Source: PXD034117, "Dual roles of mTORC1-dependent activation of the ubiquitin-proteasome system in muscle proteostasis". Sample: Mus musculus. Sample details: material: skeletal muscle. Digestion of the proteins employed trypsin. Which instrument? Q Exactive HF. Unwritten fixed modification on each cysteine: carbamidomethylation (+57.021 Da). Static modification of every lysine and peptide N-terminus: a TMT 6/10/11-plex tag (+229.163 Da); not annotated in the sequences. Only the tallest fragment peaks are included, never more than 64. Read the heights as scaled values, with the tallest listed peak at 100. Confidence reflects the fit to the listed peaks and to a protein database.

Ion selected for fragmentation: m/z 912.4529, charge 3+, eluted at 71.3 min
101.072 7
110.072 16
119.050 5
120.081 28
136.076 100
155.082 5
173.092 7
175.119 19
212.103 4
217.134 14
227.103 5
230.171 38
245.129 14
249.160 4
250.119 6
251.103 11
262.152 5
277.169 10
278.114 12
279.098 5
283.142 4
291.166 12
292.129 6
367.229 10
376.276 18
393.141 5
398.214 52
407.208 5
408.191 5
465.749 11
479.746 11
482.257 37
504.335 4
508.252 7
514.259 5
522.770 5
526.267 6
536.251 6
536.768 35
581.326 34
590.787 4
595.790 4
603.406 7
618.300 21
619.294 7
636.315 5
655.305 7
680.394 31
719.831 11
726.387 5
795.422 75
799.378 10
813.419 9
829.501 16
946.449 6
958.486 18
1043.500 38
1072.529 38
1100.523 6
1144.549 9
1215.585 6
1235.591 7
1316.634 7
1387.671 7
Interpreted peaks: 101.07 (imm Q), 110.07 (imm H), 120.08 (imm F), 136.08 (imm Y), 155.08 (int(AT-H2O)), 173.09 (int(AT)), 175.12 (y1), 217.13 (int(PF-CO)), 230.17 (tag ion), 245.13 (int(PF)), 250.12 (int(YN-CO)), 251.10 (int(DY-CO)), 278.11 (int(YN)), 279.10 (int(DY)), 291.17 (b3++), 292.13 (int(YQ)), 367.23 (b1), 393.14 (int(DYN)), 398.21 (b5++), 407.21 (y3), 408.19 (int(PFY)), 479.75 (b6++), 482.26 (b2), 508.25 (y4), 536.25 (int(PFYQ)), 536.77 (b7++), 581.33 (b3), 618.30 (b8++), 619.29 (y5-NH3), 636.32 (y5), 680.39 (b4), 795.42 (b5), 799.38 (y6), 946.45 (y7), 958.49 (b6), 1043.50 (y8), 1072.53 (b7), 1144.55 (y9), 1215.59 (y10), 1235.59 (b8), 1316.63 (y11), 1387.67 (y12)
Rank 1: HDVVDYNYLATATPFYQTTMR
Certainty: confident, 99%
Mods: only the fixed ones
Elemental formula: C121[13C]4H184N29[15N]O37S
Monoisotopic mass: 2734.3264 Da
Precursor mass error: +3.8 ppm
Backbone bonds with an ion: 19 of 20
Organism: Mus musculus
Order taken from the database: T19-M20